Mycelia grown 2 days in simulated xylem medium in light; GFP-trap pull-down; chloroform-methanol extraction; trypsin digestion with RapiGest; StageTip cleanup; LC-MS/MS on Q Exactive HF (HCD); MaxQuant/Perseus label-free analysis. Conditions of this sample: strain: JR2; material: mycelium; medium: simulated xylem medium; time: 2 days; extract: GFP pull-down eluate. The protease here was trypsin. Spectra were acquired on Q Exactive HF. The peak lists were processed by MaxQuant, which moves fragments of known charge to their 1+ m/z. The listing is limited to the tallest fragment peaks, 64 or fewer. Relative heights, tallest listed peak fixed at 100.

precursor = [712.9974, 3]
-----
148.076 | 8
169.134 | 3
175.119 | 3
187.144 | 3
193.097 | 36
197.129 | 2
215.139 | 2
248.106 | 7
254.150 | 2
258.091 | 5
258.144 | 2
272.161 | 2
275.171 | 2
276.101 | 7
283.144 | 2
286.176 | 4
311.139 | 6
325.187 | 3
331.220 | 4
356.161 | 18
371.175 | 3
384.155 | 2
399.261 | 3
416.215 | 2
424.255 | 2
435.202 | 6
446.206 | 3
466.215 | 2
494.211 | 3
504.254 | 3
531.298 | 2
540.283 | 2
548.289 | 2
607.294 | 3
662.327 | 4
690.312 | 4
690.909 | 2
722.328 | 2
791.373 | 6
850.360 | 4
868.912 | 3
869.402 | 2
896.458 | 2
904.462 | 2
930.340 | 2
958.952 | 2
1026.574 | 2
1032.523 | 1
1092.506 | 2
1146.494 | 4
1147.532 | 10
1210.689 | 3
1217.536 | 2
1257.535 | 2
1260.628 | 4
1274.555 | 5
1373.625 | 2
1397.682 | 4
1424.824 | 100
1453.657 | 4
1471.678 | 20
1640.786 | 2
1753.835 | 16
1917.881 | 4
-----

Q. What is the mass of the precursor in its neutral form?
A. In daltons, 2135.970, from (m/z − 1.00728) × 3.

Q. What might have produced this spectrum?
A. (+57.02)-YYGGNQHIDQIENLC(+57.02)QK
Match confidence: 0.90

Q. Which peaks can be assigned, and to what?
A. 275.171 [y2], 435.202 [y3], 548.289 [y4], 662.327 [y5], 791.373 [y6], 904.462 [y7], 1032.523 [y8], 1147.532 [y9], 1260.628 [y10], 1397.682 [y11], 1753.835 [y15], 958.952 [y16²⁺], 384.155 [b2], 258.144 [y2-NH3], 868.912 [y15-NH3²⁺], 193.097 [a1], 356.161 [a2]